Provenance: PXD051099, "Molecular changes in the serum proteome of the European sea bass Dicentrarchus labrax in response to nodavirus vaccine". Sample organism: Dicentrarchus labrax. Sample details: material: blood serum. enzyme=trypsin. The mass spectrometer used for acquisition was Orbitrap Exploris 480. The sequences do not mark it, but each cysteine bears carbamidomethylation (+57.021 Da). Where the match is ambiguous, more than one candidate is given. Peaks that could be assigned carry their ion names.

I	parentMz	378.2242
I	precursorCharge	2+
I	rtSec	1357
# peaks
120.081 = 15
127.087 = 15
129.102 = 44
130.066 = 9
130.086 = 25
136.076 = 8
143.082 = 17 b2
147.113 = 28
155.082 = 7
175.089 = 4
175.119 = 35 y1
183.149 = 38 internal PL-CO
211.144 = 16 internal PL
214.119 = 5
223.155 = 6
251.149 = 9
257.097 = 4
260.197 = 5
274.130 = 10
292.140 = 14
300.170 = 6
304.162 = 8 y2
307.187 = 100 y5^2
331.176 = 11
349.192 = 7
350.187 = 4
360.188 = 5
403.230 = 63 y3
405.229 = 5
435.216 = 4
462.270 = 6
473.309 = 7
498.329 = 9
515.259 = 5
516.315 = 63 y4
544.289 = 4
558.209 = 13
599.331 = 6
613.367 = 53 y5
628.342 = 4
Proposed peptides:
  AAPLVER, 0.99
Formula: C33H58N10O10
Calculated monoisotopic mass: 754.4337 Da
Error: +0.1 ppm
Matched intensity: 56%
Bond coverage: 5 of 6
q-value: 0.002
Protein match: Apolipoprotein A-II (apoa2, A0A8P4KSP4)
Organism: Dicentrarchus labrax
Observed mass: 754.434 Da
Peptide ends: one end was not made by the enzyme